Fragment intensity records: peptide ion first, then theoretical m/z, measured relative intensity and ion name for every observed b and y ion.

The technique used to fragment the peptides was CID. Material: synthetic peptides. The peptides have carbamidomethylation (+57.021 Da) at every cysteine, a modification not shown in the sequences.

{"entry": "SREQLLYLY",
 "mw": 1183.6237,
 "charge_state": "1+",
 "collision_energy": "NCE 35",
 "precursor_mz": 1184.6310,
 "MZ": [373.183,458.229,501.242,571.313,614.326,684.397,727.410,812.455,890.473,941.498,1003.557,1097.599],
 "h": [12,3,21,2,20,1,36,4,97,4,100,9],
 "ion": ["b3","y3","b4","y4","b5","y5","b6","y6","b7","y7","b8","y8"]}

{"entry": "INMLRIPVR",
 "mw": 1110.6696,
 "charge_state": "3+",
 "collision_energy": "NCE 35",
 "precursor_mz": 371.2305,
 "MZ": [175.119,186.124,228.134,242.666,274.187,314.684,320.716,359.175,371.226,371.240,377.258,419.752,442.779,472.259,484.324,499.800,628.360,741.444],
 "h": [7,5,19,1,1,9,10,4,3,3,19,1,100,1,3,100,4,1],
 "ion": ["y1","y3++","b2","y4++","y2","b5++","y5++","b3","b6++","y3","y6++","b7++","y7++","b4","y4","y8++","b5","b6"]}

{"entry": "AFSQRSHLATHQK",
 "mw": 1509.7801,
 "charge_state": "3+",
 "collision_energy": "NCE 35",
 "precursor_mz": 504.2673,
 "MZ": [147.113,206.619,219.113,257.143,275.171,306.145,339.172,349.203,407.701,412.230,417.733,434.203,461.249,464.243,499.762,513.278,539.299,550.286,584.315,590.305,603.329,618.815,646.845,677.337,682.845,697.399,814.395,834.458,927.480,998.517,1099.564,1236.623],
 "h": [1,1,6,3,4,1,1,5,25,5,3,1,8,29,1,6,3,5,29,3,8,25,100,4,29,19,8,1,1,1,2,1],
 "ion": ["y1","y3++","b2","y4++","y2","b3","b6++","y6++","b7++","y3","y7++","b4","y8++","b8++","b9++","y4","y9++","b10++","y5","b5","y10++","b11++","y11++","b6","b12++","y6","b7","y7","b8","b9","b10","b11"]}

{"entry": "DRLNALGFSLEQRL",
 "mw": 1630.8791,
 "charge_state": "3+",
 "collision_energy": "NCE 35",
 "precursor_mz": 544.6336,
 "MZ": [193.113,208.634,250.135,272.135,273.156,285.653,288.203,342.195,385.219,416.262,446.748,487.756,499.262,531.801,544.298,545.304,567.319,570.299,608.820,624.341,658.388,672.849,680.883,683.383,740.405,745.420,750.900,887.473,892.489,949.510,974.505,1062.594,1087.589,1133.631,1216.632],
 "h": [1,1,1,1,2,4,11,6,2,59,10,27,4,1,1,3,1,17,30,1,34,26,1,23,20,30,100,15,3,8,10,1,2,1,1],
 "ion": ["b3++","y3++","b4++","b2","y4++","b5++","y2","b6++","b3","y3","y7++","b9++","b4","y9++","b10++","y4","y10++","b5","b11++","y11++","y5","b12++","y12++","b6","b7","y6","b13++","b8","y7","y8","b9","y9","b10","y10","b11"]}

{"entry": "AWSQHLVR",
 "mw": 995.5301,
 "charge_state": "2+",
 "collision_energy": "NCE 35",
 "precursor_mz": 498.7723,
 "MZ": [175.119,258.124,262.669,274.187,305.640,345.156,362.182,370.214,387.271,463.254,473.214,524.330,610.273,652.389,723.357,739.421,822.426,925.500],
 "h": [8,28,3,14,1,4,1,46,14,27,1,28,7,18,13,100,15,1],
 "ion": ["y1","b2","y4++","y2","b5++","b3","b6++","y6++","y3","y7++","b4","y4","b5","y5","b6","y6","b7","y7"]}

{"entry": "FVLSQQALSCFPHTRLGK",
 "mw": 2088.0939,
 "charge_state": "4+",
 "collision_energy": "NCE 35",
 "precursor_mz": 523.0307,
 "MZ": [158.445,159.113,204.134,237.163,237.814,247.144,270.164,287.687,317.218,319.187,356.217,360.228,372.531,401.541,404.743,439.236,447.260,462.915,473.319,478.277,505.601,548.288,558.293,574.367,575.319,577.298,591.635,601.809,629.330,648.016,648.337,658.351,693.869,703.377,711.426,757.898,758.374,774.414,808.479,808.898,821.928,865.444,887.499,943.491,955.547,1115.578],
 "h": [1,1,1,1,1,10,1,1,1,1,1,4,1,3,1,13,2,6,1,3,13,2,9,1,5,7,1,58,1,2,2,100,43,15,1,5,6,11,1,1,1,1,1,1,1,1],
 "ion": ["y4+++","y3++","y2","y4++","y6+++","b2","y7+++","y5++","y3","y8+++","y6++","b3","y9+++","y10+++","y7++","y11+++","b4","y12+++","y4","y8++","y13+++","y14+++","y9++","y5","b5","y15+++","b15+++","y10++","b16+++","y17+++","b17+++","y11++","y12++","b6","y6","y13++","b13++","b7","y7","b14++","y14++","y15++","b8","b16++","y8","y9"]}

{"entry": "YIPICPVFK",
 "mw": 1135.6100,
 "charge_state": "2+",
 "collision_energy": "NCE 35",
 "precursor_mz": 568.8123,
 "MZ": [277.155,294.181,374.207,382.212,393.250,430.739,487.281,487.292,490.302,647.322,650.333,744.375,763.417,843.443,860.470,973.554,990.512],
 "h": [7,1,1,1,1,100,1,1,1,1,1,1,1,1,26,1,1],
 "ion": ["b2","y2","b3","y6++","y3","y7++","y8++","b4","y4","b5","y5","b6","y6","b7","y7","y8","b8"]}

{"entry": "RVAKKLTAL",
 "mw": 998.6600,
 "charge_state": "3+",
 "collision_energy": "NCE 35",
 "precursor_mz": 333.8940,
 "MZ": [132.102,164.111,203.139,228.158,256.177,273.186,292.206,304.187,327.214,337.234,348.748,372.753,399.271,417.271,422.287,434.790,455.309,545.366,583.404,673.461,696.488],
 "h": [12,1,2,1,1,1,2,2,3,1,4,1,9,2,1,100,3,2,1,1,1],
 "ion": ["y1","b3++","y2","b4++","b2","y5++","b5++","y3","b3","y6++","b6++","y7++","b7++","y4","y8++","b8++","b4","y5","b5","y6","b6"]}